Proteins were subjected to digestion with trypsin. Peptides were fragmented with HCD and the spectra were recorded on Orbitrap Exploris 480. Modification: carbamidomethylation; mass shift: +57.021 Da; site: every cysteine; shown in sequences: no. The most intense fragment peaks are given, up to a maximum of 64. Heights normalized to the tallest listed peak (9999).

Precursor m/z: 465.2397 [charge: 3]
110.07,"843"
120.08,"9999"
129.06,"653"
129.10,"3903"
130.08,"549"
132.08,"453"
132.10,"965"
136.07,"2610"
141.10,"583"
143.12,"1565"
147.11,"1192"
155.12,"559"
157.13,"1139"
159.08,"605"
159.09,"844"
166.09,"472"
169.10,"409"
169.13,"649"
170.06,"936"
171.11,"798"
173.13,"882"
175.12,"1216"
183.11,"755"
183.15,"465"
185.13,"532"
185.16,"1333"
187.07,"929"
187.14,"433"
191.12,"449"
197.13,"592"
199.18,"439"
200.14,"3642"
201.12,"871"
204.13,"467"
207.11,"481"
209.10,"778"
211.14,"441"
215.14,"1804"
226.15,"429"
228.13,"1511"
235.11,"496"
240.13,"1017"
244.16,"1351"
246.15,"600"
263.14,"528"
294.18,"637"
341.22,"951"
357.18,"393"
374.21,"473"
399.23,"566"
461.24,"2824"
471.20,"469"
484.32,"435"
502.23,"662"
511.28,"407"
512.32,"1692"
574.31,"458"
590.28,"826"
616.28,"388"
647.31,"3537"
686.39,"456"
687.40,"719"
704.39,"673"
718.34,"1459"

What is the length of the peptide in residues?
13 residues long.

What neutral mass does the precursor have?
1392.697 Da, from (m/z − 1.00728) × 3.

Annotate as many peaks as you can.
120.08 Imm-F | 175.12 y1 | 200.14 a2 | 228.13 b2 | 246.15 y2 | 341.22 b3 | 357.18 y3-17 | 374.21 y3 | 461.24 y4 | 511.28 b5-18 | 590.28 y5 | 647.31 y6 | 718.34 y7

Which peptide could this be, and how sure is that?
NLLTSFAGESQAR
Estimated confidence: 0.99

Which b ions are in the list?
b2 and b3.

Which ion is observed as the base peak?
The signal at m/z 120.08 corresponds to Imm-F, namely the immonium ion of phenylalanine.

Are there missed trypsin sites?
No site was missed.

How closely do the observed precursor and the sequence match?
The theoretical m/z is 465.2405, which gives an error of -1.8 ppm.